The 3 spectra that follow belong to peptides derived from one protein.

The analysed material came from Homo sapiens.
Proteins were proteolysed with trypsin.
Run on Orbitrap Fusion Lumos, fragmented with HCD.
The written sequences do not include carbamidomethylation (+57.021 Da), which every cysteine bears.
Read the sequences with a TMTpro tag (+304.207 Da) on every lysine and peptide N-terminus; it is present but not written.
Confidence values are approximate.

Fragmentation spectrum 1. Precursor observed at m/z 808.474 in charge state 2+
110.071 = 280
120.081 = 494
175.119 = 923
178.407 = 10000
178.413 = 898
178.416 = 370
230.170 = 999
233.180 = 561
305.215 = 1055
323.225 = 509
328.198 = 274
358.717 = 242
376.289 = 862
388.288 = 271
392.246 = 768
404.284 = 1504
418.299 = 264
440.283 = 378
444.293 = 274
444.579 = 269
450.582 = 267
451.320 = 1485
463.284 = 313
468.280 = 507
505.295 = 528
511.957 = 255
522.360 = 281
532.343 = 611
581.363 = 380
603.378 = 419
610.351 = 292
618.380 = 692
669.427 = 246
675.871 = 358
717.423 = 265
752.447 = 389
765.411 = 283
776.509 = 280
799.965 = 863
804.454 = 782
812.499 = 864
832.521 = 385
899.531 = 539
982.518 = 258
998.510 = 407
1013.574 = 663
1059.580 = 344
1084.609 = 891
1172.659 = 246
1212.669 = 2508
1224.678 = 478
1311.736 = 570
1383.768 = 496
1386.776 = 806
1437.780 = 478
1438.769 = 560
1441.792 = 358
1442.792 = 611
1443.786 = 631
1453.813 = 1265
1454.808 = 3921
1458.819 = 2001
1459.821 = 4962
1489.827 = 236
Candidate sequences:
1. VQANSPASLVGLR | firm
Matched peaks: 175.119: y1+ | 305.215: whole tag | 328.198: y3-NH3+ | 376.289: a1+ | 404.284: b1+ | 444.293: y4+ | 468.280: internal-PASLV | 532.343: b2+ | 603.378: b3+ | 717.423: b4+ | 799.965: precursor-NH3++ | 804.454: b5+ | 812.499: y8+ | 899.531: y9+ | 1013.574: y10+ | 1059.580: b8+ | 1084.609: y11+ | 1172.659: b9+ | 1212.669: y12+

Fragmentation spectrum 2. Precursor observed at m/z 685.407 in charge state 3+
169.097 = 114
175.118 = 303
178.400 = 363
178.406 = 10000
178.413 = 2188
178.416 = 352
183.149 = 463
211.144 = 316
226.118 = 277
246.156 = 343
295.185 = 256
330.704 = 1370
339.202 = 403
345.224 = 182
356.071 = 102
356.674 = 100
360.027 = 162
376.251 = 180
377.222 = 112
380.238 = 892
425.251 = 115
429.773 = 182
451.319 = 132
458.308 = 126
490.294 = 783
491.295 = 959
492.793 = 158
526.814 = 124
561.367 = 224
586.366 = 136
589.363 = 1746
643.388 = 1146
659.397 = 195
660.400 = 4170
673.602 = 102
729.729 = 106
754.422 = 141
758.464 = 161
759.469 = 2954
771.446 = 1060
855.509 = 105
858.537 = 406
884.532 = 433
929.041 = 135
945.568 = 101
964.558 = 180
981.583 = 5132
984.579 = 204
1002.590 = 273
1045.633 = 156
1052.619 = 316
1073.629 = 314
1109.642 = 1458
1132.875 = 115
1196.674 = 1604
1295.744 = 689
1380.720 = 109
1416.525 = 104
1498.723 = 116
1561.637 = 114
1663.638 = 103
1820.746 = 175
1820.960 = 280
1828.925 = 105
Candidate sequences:
1. ANVAVVSGAPLQGQLVAR | firm
Matched peaks: 169.097: internal-AP | 175.118: y1+ | 183.149: internal-PL-CO | 211.144: internal-PL | 226.118: internal-GAP | 246.156: y2+ | 339.202: internal-PLQ | 345.224: y3+ | 376.251: b1+ | 458.308: y4+ | 490.294: b2+ | 491.295: y9++ | 526.814: y10++ | 561.367: a3+ | 586.366: y5+ | 589.363: b3+ | 643.388: y6+ | 660.400: b4+ | 754.422: y7-NH3+ | 759.469: b5+ | 771.446: y7+ | 858.537: b6+ | 884.532: y8+ | 945.568: b7+ | 964.558: y9-NH3+ | 981.583: y9+ | 984.579: b8-H2O+ | 1002.590: b8+ | 1045.633: a9+ | 1052.619: y10+ | 1073.629: b9+ | 1109.642: y11+ | 1196.674: y12+ | 1295.744: y13+

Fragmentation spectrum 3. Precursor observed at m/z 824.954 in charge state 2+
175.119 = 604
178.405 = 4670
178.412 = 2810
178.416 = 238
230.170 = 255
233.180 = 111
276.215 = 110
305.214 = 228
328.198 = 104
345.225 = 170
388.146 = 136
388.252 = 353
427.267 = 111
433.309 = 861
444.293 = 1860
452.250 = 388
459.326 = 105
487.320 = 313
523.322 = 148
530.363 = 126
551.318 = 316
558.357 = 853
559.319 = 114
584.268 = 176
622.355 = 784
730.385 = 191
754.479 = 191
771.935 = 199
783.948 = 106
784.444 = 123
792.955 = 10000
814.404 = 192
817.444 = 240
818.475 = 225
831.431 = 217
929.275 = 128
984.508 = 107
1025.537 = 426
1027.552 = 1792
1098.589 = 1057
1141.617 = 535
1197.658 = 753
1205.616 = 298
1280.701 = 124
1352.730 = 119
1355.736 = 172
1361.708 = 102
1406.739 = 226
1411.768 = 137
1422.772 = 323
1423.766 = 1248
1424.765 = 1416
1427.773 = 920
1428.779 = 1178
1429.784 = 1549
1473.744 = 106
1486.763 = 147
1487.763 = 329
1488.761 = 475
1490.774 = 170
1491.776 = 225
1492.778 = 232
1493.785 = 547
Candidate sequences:
1. M(+15.99)VAPVTGNDVGIR | firm
Matched peaks: 175.119: y1+ | 305.214: whole tag | 328.198: y3-NH3+ | 345.225: y3+ | 388.146: internal-TGND | 427.267: y4-NH3+ | 444.293: y4+ | 452.250: b1+ | 487.320: b2-CH4SO+ | 523.322: a2+ | 551.318: b2+ | 558.357: b3-CH4SO+ | 559.319: y5+ | 584.268: internal-PVTGND | 622.355: b3+ | 730.385: y7+ | 754.479: b5-CH4SO+ | 792.955: precursor-CH4SO++ | 814.404: y8-NH3+ | 818.475: b5+ | 831.431: y8+ | 1027.552: y10+ | 1098.589: y11+ | 1141.617: b9-CH4SO+ | 1197.658: y12+ | 1205.616: b9+ | 1361.708: b11+

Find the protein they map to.
Syntenin-1 (SDCBP, O00560).

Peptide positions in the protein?
ANVAVVSGAPLQGQLVAR (68-85), MVAPVTGNDVGIR (92-104), VQANSPASLVGLR (141-153).

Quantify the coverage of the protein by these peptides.
The sequence coverage is 44 of 298 residues, equal to 15%.